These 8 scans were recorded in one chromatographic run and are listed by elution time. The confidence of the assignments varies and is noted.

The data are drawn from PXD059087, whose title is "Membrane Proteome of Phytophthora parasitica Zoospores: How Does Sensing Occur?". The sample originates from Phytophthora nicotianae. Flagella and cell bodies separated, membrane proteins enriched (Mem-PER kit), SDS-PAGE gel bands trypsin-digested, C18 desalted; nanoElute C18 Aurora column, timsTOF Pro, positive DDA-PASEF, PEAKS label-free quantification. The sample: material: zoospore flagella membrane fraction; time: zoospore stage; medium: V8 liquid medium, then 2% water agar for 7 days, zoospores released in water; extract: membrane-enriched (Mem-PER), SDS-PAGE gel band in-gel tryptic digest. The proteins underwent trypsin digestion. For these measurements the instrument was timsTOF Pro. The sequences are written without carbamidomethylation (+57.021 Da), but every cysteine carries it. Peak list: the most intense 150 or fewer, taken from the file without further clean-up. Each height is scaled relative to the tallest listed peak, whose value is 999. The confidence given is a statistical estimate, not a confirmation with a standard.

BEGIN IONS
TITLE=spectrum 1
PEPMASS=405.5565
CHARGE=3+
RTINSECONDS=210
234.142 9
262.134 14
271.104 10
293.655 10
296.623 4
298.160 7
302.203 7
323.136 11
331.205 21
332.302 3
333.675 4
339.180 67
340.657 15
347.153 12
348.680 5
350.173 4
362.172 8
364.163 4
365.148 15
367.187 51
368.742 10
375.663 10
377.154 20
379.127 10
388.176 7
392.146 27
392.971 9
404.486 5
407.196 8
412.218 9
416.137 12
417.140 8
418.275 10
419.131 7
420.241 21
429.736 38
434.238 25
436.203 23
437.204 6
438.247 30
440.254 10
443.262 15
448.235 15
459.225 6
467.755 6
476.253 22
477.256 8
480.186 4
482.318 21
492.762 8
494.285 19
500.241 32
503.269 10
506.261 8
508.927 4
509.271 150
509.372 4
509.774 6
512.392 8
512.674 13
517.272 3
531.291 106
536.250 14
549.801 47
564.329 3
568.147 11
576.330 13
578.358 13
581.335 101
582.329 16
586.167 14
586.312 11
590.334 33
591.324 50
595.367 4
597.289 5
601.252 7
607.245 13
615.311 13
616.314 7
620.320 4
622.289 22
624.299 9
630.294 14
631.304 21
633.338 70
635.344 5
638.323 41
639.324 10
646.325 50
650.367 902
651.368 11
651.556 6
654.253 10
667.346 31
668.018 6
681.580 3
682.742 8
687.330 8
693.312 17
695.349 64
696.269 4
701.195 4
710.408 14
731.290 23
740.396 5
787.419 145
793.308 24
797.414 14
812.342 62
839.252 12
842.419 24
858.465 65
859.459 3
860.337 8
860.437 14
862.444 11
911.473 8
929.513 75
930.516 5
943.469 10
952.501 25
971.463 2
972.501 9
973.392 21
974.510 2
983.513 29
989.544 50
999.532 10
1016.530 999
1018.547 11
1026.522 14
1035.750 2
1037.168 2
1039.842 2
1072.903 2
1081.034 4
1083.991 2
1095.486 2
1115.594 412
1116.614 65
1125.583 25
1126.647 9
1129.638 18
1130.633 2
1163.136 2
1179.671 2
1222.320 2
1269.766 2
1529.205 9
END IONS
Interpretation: no reliable match

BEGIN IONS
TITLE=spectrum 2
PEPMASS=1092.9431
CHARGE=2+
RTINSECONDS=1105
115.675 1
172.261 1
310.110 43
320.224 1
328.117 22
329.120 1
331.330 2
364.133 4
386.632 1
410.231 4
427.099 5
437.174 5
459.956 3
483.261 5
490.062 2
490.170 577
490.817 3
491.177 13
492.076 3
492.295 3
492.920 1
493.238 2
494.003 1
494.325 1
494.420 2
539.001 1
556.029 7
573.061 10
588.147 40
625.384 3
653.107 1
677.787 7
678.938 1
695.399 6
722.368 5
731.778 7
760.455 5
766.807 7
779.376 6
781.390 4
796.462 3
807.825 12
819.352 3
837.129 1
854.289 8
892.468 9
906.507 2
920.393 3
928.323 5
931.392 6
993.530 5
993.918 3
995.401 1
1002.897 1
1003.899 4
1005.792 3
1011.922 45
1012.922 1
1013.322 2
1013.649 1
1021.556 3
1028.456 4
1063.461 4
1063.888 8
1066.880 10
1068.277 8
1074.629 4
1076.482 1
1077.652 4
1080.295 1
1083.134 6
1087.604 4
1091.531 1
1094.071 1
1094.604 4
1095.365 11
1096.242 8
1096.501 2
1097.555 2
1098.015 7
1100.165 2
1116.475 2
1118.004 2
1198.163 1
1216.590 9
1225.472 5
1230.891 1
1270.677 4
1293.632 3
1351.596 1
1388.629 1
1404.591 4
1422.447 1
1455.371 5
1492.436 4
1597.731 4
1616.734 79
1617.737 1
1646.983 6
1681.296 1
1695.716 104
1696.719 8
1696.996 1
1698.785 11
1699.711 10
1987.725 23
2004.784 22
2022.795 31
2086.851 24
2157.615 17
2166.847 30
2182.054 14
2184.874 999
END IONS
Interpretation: no peptide assigned

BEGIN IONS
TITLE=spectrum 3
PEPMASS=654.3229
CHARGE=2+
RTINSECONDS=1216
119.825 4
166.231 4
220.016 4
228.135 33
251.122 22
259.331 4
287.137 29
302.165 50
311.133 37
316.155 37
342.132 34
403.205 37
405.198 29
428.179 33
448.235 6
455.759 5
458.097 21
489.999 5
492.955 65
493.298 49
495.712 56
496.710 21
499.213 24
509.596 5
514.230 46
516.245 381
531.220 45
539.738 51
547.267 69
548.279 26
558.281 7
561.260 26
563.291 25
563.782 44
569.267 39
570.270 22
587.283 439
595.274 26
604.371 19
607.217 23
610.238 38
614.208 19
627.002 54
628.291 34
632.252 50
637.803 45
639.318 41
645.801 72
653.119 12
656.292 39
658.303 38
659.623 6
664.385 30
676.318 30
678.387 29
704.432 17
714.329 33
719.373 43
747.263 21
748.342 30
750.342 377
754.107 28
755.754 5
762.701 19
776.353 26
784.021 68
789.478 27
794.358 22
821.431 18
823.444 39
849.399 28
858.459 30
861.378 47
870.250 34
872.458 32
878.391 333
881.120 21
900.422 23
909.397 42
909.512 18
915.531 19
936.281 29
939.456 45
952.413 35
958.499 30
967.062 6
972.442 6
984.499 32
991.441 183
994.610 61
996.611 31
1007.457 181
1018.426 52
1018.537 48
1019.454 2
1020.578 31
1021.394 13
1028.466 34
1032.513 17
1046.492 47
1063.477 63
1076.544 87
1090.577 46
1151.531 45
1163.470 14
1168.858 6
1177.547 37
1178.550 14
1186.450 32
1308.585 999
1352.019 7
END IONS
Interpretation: no peptide assigned

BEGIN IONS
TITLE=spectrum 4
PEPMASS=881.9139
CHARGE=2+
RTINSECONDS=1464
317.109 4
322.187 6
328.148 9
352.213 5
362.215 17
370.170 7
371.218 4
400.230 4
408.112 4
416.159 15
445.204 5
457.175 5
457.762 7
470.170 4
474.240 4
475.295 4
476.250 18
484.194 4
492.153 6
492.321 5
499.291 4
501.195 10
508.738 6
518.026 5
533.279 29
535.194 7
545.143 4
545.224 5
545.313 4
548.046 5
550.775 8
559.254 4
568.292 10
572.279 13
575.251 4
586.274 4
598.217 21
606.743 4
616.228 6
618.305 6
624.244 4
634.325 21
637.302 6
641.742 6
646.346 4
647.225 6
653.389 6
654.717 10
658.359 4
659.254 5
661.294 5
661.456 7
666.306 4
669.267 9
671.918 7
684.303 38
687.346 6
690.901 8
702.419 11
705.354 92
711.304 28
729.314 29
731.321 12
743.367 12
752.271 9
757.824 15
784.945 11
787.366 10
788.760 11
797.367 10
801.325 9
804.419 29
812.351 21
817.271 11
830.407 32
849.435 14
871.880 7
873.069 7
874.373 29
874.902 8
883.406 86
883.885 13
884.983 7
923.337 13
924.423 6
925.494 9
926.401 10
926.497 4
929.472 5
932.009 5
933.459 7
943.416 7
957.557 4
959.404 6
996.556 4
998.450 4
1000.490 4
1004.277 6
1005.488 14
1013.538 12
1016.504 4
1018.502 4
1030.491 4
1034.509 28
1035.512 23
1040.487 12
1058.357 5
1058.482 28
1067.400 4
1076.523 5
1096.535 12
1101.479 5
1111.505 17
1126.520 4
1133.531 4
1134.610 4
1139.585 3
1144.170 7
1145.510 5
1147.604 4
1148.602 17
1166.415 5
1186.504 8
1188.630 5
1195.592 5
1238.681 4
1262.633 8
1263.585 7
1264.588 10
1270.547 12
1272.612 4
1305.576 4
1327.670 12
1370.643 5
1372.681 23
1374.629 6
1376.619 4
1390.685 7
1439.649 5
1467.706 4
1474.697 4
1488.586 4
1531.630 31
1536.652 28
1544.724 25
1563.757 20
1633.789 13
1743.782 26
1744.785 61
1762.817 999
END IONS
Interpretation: no peptide assigned

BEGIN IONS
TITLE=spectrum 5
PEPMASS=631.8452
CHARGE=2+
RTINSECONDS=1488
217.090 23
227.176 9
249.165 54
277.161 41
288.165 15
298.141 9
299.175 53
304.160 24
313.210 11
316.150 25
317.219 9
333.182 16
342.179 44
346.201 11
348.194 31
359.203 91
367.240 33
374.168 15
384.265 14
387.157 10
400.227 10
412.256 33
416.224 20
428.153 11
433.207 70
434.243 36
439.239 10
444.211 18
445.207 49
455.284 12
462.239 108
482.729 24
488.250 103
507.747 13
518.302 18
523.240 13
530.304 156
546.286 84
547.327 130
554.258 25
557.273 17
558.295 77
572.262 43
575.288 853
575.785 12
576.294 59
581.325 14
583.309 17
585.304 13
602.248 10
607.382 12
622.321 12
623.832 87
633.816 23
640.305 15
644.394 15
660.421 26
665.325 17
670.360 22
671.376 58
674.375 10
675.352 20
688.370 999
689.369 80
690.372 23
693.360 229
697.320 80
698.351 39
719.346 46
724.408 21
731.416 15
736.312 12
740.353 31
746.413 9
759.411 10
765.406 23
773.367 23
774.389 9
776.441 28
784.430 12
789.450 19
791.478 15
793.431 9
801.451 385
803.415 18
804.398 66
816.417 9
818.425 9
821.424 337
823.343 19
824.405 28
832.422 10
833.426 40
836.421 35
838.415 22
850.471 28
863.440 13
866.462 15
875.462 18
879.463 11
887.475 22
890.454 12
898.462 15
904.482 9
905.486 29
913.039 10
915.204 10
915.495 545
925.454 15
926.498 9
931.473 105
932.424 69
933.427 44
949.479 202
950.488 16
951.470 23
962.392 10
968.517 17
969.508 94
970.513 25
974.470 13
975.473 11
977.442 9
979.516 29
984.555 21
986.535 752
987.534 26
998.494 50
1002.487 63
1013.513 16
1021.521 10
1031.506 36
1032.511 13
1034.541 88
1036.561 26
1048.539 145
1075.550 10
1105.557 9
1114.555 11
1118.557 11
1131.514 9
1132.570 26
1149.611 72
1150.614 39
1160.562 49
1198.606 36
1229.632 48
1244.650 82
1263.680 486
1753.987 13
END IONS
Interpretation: not identified
Some peaks fit a peptide that may have been co-isolated: SEVQQFLEER [z=2] - y2 304.160, b3 316.150, y3 433.207, b4 444.211, y4 546.286, y5 693.360, b7 832.422, y7 949.479, y8 1048.539

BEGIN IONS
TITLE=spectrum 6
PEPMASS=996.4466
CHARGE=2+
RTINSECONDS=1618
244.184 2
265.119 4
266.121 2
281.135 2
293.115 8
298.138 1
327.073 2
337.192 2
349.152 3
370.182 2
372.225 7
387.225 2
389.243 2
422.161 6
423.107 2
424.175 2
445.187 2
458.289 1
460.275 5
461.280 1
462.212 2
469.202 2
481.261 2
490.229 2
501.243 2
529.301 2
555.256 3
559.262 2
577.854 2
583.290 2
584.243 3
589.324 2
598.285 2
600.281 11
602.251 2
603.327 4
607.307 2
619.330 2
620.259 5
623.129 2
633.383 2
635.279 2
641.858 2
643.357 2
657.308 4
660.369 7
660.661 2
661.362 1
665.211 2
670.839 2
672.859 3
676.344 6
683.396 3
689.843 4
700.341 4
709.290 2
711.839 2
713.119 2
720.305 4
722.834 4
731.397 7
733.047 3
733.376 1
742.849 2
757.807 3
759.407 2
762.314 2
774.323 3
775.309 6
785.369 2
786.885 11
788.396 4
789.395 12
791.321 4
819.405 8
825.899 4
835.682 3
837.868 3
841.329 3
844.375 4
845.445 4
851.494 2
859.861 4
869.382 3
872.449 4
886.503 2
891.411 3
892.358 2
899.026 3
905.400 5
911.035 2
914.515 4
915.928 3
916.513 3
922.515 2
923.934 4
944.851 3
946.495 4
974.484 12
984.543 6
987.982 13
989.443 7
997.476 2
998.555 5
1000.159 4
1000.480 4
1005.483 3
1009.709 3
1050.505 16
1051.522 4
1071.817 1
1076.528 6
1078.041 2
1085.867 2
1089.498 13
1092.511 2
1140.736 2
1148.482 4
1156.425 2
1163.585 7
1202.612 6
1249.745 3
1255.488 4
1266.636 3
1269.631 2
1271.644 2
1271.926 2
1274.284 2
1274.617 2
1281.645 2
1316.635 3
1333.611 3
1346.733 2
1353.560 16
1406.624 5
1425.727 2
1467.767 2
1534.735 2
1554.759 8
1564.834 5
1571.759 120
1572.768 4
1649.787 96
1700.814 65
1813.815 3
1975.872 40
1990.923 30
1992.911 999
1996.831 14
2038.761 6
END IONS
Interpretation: none found

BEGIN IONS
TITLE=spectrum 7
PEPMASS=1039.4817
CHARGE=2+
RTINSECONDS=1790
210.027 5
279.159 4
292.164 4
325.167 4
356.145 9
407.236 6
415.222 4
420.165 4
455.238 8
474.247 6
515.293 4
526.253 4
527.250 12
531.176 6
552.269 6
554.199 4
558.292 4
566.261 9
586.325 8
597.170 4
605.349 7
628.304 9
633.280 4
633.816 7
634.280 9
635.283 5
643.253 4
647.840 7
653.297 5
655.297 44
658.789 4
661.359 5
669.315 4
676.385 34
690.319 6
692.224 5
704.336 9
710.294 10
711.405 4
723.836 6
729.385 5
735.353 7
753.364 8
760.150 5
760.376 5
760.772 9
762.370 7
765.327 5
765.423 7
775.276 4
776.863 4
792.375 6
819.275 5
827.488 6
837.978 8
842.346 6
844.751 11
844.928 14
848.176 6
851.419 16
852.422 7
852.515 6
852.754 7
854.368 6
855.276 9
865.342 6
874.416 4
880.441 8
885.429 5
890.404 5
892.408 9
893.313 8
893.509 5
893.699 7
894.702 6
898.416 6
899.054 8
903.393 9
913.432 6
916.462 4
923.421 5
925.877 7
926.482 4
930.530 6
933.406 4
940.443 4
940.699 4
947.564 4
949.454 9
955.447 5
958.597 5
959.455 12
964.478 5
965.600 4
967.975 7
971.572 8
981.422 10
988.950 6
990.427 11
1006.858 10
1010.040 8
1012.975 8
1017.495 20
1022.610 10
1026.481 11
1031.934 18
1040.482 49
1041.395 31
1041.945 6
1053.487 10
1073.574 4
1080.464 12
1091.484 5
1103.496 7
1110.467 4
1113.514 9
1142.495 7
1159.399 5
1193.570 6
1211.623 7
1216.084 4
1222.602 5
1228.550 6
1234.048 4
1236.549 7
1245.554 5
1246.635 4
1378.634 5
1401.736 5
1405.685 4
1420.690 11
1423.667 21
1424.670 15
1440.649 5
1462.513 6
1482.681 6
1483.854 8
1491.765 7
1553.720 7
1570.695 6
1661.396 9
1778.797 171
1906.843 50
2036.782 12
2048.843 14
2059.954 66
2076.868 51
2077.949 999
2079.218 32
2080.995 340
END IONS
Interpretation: GLEPEEPVSSSGYLCYYK
How sure: 0.60
Ion assignments:
ion	m/z
y2-H2O	292.164
b5	526.253
y4	633.280
b6	655.297
y13++	776.863
b8	851.419
b8 M+1	852.422
y6-NH3	892.408
y8	1053.487
y12	1423.667
y12 M+1	1424.670
y15	1778.797
p	2077.949

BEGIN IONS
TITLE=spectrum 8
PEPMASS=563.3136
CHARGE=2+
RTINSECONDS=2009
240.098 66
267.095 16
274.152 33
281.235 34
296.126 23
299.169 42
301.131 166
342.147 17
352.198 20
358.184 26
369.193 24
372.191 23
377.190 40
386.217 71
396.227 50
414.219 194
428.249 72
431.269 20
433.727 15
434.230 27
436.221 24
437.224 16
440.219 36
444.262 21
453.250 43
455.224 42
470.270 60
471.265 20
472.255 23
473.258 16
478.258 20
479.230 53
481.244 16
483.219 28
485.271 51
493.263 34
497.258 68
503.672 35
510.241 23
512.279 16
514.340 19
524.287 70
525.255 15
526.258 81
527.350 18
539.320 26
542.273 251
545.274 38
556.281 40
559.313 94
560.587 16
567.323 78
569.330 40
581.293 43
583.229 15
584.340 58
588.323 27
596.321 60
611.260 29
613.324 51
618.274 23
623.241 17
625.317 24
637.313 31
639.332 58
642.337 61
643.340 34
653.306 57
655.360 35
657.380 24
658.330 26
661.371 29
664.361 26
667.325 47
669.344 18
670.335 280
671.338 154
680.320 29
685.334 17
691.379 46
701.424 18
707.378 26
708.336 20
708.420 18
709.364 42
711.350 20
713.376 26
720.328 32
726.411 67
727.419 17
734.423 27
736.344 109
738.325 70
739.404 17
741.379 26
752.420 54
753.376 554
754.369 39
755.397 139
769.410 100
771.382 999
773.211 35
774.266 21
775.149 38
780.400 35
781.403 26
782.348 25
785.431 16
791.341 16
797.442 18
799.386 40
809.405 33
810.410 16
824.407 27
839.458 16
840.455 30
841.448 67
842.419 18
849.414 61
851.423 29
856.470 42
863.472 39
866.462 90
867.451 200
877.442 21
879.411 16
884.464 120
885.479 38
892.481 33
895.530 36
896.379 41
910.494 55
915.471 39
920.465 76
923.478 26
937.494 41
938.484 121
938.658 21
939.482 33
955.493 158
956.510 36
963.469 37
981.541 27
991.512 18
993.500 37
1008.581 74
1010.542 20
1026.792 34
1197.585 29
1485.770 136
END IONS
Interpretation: unassigned